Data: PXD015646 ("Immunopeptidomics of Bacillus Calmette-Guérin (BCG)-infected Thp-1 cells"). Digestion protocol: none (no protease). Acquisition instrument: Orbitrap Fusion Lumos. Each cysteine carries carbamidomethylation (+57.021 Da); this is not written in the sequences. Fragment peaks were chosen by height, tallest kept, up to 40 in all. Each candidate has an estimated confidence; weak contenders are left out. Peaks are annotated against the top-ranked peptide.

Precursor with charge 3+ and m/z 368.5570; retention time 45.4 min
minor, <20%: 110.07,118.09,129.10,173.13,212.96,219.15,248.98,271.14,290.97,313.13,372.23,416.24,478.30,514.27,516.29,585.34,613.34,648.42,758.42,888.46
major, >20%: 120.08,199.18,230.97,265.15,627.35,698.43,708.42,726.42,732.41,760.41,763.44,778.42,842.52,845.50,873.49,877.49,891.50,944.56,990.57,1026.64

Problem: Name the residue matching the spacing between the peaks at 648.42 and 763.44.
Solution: Taking the difference yields 115.02, in agreement with aspartate (D), residue mass 115.03.

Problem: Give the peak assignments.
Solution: y1 = 118.09, imm. F = 120.08, a2 = 199.18, y2 = 265.15, int NDRK = 514.27, y5 = 648.42, y6 = 763.44, y7 = 877.49, y8 = 990.57

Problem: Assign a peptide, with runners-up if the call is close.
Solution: LLNDRKVFV, near certain